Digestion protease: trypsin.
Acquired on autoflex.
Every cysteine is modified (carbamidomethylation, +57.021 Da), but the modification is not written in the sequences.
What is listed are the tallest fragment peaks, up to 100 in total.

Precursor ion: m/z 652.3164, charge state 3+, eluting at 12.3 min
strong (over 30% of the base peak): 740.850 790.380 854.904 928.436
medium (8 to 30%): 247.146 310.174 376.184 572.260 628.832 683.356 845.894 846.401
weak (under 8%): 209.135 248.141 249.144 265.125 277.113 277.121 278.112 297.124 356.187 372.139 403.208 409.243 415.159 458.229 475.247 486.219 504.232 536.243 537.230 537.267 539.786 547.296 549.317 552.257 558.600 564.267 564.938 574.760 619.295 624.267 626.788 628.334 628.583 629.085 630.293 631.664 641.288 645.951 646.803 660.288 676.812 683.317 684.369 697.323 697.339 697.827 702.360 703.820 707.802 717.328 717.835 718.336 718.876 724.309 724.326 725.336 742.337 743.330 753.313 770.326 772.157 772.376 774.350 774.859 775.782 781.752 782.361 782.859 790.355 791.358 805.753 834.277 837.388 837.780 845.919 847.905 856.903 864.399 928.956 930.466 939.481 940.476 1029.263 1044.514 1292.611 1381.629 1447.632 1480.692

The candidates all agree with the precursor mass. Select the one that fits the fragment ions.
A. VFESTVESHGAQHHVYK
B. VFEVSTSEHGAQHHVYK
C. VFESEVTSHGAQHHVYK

B; VFEVSTSEHGAQHHVYK.

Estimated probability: 99%
Peak identities:
b2	247.15
y2	310.17
b3	376.18
y3	409.24
b4	475.25
y16(3+)	619.30
y11(2+)	646.80
y5	683.36
y12(2+)	697.34
y13(2+)	740.85
y14(2+)	790.38
y15-18(2+)	845.89
y15-17(2+)	846.40
y15(2+)	854.90
y16(2+)	928.44
y8	939.48
y11	1292.61
y13	1480.69